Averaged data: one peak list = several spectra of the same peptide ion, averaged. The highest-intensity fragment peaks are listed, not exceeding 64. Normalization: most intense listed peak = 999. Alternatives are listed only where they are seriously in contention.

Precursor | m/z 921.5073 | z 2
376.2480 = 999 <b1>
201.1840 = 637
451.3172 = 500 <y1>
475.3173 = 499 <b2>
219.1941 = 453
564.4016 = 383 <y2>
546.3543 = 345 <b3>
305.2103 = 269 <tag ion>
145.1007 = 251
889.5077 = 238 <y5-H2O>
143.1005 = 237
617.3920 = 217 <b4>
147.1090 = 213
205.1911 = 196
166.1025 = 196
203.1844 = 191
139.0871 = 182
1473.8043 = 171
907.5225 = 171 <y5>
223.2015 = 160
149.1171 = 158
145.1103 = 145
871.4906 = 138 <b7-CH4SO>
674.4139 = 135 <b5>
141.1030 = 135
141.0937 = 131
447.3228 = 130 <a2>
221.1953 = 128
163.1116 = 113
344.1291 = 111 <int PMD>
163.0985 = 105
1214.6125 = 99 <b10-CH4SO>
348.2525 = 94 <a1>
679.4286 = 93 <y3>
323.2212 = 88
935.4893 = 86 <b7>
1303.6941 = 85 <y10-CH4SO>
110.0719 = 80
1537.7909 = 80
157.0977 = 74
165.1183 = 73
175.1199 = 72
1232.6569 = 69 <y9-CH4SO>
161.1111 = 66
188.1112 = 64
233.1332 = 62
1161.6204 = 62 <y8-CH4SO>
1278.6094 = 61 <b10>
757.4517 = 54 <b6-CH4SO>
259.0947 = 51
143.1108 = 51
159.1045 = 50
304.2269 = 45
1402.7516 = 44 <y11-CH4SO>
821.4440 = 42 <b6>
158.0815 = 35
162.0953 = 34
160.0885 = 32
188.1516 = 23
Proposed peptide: (+304.21)-AVAAGM(+15.99)NPMDLK(+304.21)
Chance of being right: 99%
PTMs: an iTRAQ 8-plex tag on the N-terminus, oxidation on M6 and an iTRAQ 8-plex tag on K12; Species: Escherichia coli

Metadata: The sample derives from Escherichia coli. Spectra were acquired by HCD fragmentation.